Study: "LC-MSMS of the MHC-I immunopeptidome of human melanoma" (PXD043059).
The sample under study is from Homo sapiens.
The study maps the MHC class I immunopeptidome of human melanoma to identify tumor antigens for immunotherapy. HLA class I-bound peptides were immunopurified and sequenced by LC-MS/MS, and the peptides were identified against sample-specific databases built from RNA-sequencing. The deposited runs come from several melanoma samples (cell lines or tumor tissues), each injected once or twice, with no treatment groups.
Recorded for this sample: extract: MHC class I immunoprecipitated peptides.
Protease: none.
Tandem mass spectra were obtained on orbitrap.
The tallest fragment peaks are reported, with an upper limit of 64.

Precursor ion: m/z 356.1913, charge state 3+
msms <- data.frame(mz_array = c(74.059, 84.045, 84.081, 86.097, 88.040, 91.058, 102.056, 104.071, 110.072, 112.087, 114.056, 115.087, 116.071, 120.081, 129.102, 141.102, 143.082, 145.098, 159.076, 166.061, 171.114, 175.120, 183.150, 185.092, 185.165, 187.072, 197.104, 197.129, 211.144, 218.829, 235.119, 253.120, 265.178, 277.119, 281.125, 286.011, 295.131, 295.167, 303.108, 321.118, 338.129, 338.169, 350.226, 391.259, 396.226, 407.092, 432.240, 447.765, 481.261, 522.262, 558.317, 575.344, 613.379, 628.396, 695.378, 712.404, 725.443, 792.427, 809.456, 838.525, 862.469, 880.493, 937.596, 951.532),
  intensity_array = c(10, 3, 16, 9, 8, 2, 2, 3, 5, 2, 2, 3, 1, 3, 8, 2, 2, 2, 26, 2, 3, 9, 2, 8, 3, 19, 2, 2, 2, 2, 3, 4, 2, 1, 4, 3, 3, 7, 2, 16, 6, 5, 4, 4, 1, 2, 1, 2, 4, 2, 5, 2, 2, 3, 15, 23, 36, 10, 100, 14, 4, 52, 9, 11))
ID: DAAPHMRIR
Match confidence: almost certain
Modifications: none | Formula: C44H75N17O12S | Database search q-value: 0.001 | Source protein: Zinc finger BED domain-containing protein 5 (ZBED5, Q49AG3) | Taxon: Homo sapiens | Residues whose order the peaks leave open: M6-I8
Peak identities: 175.120 y1+; 575.344 y4+; 712.404 y5+; 809.456 y6+; 880.493 y7+; 951.532 y8+; 187.072 b2+; 558.317 y4-NH3+; 695.378 y5-NH3+; 792.427 y6-NH3+; 432.240 y7-NH3++; 88.040 a1+; 159.076 a2+; 115.087 internal AA-CO; 143.082 internal AA; 235.119 internal PH; 522.262 internal PHMR; 86.097 immonium L/I; 110.072 immonium H; 112.087 immonium R-NH3